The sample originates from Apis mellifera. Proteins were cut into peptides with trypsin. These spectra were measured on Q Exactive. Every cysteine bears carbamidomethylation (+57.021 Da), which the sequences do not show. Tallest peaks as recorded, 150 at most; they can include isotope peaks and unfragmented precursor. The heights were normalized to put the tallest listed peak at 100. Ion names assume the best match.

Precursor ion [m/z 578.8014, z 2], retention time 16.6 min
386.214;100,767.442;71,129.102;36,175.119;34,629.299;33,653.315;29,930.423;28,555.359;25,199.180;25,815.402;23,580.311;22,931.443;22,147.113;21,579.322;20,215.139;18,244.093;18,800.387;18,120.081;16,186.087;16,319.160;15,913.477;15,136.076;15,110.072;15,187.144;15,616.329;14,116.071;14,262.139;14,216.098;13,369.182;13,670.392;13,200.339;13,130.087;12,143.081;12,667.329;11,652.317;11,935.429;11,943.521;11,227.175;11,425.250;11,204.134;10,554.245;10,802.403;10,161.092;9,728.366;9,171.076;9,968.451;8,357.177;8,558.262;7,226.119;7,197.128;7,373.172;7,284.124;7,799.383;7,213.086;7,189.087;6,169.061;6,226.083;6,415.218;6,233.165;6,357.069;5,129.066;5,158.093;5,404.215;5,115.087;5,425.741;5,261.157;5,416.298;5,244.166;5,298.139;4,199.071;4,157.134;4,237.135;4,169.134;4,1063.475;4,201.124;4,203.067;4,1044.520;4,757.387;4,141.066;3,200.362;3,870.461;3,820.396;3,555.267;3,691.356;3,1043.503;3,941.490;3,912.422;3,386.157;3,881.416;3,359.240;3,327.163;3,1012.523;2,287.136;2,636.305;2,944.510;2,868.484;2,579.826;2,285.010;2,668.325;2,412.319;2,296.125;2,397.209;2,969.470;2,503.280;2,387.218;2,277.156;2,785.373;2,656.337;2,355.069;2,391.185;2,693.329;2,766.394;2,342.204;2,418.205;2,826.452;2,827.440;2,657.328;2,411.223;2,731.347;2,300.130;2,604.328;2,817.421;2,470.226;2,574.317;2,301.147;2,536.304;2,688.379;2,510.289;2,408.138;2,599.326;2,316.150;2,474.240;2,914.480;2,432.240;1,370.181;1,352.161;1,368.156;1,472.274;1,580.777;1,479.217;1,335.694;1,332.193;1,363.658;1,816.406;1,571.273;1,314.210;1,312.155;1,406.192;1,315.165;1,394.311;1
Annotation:
mz,ion
175.119,y1 +R
386.214,y3 +PN
558.262,y5 +GD
629.299,y6 +A
728.366,y7 +V
815.402,y8 +S
930.423,y9 +D
1043.503,y10 +L
227.175,b2 +IL
342.204,b3 +D
158.093,y1-NH3
912.422,y9-H2O
411.223,b4-H2O
510.289,b5-H2O
199.180,a2
314.210,a3
244.093,int(AGD)
298.139,int(LDS-H2O)
315.165,int(SVAG)
316.150,int(LDS)
373.172,int(DSVA)
415.218,int(LDSV)
387.218,y3 M+1
816.406,y8 M+1
Candidate peptides:
1. ILDSVAGDPNR 99%
PTMs: none | Precursor error: -0.1 ppm | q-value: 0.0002 | Source protein: Vesicle transport protein GOT1B (412806, A0A7M7R693) | Taxon: Apis mellifera
Another precursor seems to contribute: EIINNAVAADK (2+), giving y1 147.113, y2 262.139, y4 404.215, y5 503.280, y6 574.317, y8 802.403